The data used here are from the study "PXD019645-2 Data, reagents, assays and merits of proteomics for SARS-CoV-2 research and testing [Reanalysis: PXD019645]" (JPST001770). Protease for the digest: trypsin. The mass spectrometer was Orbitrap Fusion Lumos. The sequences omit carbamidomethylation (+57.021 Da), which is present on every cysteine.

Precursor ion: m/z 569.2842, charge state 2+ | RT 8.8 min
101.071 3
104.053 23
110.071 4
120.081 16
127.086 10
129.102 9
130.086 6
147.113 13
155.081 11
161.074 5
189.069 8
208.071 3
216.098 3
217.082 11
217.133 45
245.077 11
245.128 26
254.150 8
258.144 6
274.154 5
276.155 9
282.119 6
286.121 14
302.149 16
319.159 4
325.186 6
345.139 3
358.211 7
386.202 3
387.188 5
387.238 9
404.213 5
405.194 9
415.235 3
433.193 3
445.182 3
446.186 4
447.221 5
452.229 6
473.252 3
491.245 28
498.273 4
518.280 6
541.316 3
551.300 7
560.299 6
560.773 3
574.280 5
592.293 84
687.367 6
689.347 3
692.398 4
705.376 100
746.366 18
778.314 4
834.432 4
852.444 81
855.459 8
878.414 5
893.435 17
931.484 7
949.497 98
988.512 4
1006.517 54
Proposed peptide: MGPFLTSQEK
Estimated confidence: secure, 99%
Modified residues: none; Elemental formula: C50H80N12O16S; Calculated monoisotopic mass: 1136.5536 Da; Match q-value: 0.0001; Neutral mass: 1136.554 Da
Fragment assignments:
101.071 3 imm(Q)
104.053 23 imm(M)
110.071 4 none
120.081 16 imm(F)
127.086 10 GP-CO internal
129.102 9 y1-H2O
130.086 6 y1-NH3
147.113 13 y1
155.081 11 GP internal
161.074 5 a2
189.069 8 b2
208.071 3 none
216.098 3 SQ internal
217.082 11 none
217.133 45 PF-CO internal
245.077 11 none
245.128 26 PF internal
254.150 8 none
258.144 6 y2-H2O
274.154 5 none
276.155 9 y2
282.119 6 none
286.121 14 b3
302.149 16 GPF internal
319.159 4 none
325.186 6 none
345.139 3 SQE internal
358.211 7 PFL internal
386.202 3 y3-H2O
387.188 5 y3-NH3
387.238 9 none
404.213 5 y3
405.194 9 a4
415.235 3 GPFL internal
433.193 3 b4
445.182 3 none
446.186 4 TSQE internal
447.221 5 none
452.229 6 none
473.252 3 none
491.245 28 y4
498.273 4 none
518.280 6 none
541.316 3 none
551.300 7 none
560.299 6 none
560.773 3 parent-NH3++
574.280 5 y5-H2O
592.293 84 y5
687.367 6 y6-H2O
689.347 3 none
692.398 4 none
705.376 100 y6
746.366 18 none
778.314 4 none
834.432 4 y7-H2O
852.444 81 y7
855.459 8 none
878.414 5 none
893.435 17 none
931.484 7 y8-H2O
949.497 98 y8
988.512 4 y9-H2O
1006.517 54 y9